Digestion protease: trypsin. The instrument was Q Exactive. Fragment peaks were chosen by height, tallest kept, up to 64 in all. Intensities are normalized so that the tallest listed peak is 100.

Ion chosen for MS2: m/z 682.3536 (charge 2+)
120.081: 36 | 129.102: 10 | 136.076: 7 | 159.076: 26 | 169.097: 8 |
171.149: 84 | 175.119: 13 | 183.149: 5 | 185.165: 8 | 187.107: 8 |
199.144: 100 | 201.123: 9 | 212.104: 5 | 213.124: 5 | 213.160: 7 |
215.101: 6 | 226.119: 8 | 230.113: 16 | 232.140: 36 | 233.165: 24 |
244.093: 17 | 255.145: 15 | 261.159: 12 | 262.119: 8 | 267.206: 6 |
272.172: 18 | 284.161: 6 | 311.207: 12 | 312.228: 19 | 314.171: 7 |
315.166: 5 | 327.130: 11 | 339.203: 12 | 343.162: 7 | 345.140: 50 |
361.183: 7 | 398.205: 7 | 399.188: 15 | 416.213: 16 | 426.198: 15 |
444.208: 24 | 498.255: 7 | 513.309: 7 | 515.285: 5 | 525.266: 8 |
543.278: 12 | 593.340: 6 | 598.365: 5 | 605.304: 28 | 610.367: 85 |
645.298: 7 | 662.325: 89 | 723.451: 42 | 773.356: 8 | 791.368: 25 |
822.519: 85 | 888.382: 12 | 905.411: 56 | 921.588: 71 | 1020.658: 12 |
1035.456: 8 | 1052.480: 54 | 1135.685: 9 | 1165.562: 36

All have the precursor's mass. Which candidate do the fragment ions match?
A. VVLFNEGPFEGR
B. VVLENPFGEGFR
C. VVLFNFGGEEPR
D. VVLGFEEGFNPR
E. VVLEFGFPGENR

The peptide is VVLFNEGPFEGR (A). b and y ions with a match: 11 for A, 5 for B, 8 for C, 6 for D and 5 for E.

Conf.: 99%
Labelled peaks: 175.119 is y1; 232.140 is y2; 361.183 is y3; 605.304 is y5; 662.325 is y6; 791.368 is y7; 905.411 is y8; 1052.480 is y9; 1165.562 is y10; 199.144 is b2; 312.228 is b3; 645.298 is y6-NH3; 773.356 is y7-H2O; 888.382 is y8-NH3; 444.208 is y8-H2O 2+; 1035.456 is y9-NH3; 171.149 is a2; 185.165 is internal VL-CO; 213.160 is internal VL; 233.165 is internal LF-CO; 244.093 is internal NE; 261.159 is internal LF; 262.119 is internal FN; 120.081 is imm(F)